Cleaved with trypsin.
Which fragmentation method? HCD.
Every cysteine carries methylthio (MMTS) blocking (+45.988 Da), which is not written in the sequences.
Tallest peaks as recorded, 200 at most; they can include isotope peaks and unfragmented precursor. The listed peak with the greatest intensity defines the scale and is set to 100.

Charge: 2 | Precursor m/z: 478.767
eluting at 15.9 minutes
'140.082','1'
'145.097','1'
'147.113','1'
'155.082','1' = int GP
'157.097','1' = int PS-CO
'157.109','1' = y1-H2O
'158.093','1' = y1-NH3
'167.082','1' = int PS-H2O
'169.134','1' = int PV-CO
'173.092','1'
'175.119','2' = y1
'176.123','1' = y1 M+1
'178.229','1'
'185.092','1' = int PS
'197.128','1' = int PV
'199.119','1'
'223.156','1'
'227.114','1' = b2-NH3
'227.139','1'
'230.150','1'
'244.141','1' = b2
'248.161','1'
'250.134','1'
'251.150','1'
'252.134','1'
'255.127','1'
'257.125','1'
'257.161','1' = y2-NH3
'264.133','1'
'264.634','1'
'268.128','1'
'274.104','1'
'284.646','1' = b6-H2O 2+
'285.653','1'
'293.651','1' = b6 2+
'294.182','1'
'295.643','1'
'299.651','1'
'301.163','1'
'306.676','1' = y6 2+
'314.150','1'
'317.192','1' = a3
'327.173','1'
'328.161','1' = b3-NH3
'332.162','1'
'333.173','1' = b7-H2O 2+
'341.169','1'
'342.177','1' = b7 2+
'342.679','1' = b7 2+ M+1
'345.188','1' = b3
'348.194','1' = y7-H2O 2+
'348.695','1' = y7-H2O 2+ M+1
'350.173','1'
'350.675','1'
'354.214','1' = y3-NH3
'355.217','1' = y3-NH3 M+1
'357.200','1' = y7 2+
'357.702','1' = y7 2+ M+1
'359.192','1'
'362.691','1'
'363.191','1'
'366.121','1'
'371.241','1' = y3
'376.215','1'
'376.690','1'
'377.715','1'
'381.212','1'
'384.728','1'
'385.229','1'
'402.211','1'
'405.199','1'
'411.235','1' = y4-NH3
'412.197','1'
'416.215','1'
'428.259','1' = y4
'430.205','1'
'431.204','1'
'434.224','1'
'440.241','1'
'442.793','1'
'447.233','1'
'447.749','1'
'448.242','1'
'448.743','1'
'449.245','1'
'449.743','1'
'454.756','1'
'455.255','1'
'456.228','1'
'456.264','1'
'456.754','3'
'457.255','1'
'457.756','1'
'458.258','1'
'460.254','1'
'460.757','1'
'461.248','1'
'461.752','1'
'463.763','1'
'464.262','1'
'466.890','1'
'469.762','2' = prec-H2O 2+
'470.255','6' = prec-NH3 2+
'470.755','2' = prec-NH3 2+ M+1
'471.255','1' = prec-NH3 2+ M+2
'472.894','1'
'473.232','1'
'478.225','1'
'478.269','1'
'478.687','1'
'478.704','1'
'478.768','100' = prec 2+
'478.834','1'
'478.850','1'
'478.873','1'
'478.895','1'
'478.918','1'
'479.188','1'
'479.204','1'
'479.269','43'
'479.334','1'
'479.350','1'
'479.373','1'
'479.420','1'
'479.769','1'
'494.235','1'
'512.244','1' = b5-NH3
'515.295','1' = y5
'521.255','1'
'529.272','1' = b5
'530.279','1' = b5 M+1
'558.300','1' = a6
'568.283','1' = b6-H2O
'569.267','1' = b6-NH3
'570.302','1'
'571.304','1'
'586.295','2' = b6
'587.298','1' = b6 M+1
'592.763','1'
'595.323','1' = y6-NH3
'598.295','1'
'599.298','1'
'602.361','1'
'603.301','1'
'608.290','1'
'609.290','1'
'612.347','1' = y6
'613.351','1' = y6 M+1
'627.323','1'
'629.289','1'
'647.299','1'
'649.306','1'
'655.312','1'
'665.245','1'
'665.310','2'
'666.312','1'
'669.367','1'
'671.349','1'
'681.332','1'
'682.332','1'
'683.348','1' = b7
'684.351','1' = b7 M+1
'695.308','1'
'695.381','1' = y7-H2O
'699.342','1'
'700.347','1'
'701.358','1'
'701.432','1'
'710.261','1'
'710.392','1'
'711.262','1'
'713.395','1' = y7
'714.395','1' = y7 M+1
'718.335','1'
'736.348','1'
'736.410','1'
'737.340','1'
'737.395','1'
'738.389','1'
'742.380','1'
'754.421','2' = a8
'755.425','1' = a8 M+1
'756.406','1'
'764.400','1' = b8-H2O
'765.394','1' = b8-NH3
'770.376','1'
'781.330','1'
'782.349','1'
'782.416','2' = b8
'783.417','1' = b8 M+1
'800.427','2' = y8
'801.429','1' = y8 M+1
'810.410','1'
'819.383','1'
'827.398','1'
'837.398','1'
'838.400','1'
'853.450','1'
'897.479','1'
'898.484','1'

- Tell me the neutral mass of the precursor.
  955.519 Da, obtained as 2 × (m/z − 1.00728).

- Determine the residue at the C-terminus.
  Arginine, written R.

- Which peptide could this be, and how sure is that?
  RSTPSGPVR
Conf.: firm
Competing matches: none in contention

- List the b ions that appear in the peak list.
  b2, b3, b5, b6, b7 and b8.